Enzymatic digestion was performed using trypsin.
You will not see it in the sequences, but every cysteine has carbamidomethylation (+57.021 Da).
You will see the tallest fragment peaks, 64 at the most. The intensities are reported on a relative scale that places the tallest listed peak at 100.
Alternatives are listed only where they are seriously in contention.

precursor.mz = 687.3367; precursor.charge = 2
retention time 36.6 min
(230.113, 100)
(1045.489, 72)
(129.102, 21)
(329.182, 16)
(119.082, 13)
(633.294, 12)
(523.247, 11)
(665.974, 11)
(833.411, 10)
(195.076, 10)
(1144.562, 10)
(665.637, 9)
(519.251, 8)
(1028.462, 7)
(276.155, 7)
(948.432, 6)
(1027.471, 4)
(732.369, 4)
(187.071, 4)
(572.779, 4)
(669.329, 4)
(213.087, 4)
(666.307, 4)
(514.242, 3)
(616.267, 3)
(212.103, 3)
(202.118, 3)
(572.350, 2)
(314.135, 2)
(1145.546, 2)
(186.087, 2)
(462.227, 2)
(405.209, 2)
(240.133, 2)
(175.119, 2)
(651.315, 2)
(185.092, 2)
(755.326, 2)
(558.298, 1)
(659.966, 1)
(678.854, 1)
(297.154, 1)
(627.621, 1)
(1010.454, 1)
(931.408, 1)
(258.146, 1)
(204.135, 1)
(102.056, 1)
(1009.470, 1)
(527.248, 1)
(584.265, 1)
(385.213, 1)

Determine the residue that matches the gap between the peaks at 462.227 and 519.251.
The spacing of 57.024 matches glycine (G), whose residue mass is 57.021.

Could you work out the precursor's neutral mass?
1372.659 Da. Working: subtract the proton mass 1.00728 from the m/z, then multiply by 2.

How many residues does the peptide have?
Length: 14 residues.

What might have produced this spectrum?
TQVPDTVNGGNSGK - 99%

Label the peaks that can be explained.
[(129.102, "y1-H2O+"), (202.118, "a2+"), (204.135, "y2+"), (212.103, "b2-H2O+"), (213.087, "b2-NH3+"), (230.113, "b2+"), (314.135, "internal-PDT"), (329.182, "b3+"), (405.209, "y4+"), (462.227, "y5+"), (514.242, "y11-H2O++"), (519.251, "y6+"), (523.247, "y11++"), (527.248, "internal-PDTVN"), (572.779, "y12++"), (584.265, "internal-PDTVNG"), (616.267, "y7-NH3+"), (633.294, "y7+"), (732.369, "y8+"), (833.411, "y9+"), (931.408, "y10-NH3+"), (948.432, "y10+"), (1027.471, "y11-H2O+"), (1028.462, "y11-NH3+"), (1045.489, "y11+"), (1144.562, "y12+")]

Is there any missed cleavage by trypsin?
Zero.

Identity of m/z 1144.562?
m/z 1144.562: y12+, the last 12 residues (VPDTVNGGNSGK), charge 1+.

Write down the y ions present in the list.
y2, y4, y5, y6, y7, y8, y9, y10, y11 and y12.

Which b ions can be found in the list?
b2 and b3.